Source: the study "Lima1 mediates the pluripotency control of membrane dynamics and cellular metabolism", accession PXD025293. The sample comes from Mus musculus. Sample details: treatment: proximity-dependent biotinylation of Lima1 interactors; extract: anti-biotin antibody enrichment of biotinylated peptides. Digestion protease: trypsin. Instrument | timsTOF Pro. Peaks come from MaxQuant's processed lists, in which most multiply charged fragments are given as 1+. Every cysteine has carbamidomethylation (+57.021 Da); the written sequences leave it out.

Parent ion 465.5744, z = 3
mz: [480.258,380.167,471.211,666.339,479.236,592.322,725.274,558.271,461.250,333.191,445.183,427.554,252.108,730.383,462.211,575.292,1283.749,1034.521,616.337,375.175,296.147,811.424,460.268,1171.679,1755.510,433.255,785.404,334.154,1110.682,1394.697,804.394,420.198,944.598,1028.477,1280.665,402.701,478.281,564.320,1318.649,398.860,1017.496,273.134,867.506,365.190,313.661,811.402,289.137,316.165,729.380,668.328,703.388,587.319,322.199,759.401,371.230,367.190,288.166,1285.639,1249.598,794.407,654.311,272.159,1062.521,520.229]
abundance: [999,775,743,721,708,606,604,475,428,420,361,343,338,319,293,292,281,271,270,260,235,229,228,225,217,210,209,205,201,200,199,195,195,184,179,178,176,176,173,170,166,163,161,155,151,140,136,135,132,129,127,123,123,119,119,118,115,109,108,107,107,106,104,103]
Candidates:
1. NHQVIHWFWK (confidence 0.99)
Error: -2.2 ppm
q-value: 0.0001
Source protein: E3 ubiquitin-protein ligase NEDD4 (Nedd4, P46935)
Protein's organism: Mus musculus
Neutral mass: 1393.701 Da
Cleavage: one end was not made by the enzyme
Order not fixed by the main ion series: W9-K10
Annotated peaks: y3 at 480.258 | b3 at 380.167 | HWF internal at 471.211 | y4 at 666.339 | b4 at 479.236 | b5 at 592.322 | y2 at 333.191 | b2 at 252.108 | b4-NH3 at 462.211 | b5-NH3 at 575.292 | y9 at 1280.665 | a5 at 564.320 | b6++ at 365.190 | y2-NH3 at 316.165 | b6 at 729.380 | b8 at 1062.521 | WFW internal at 520.229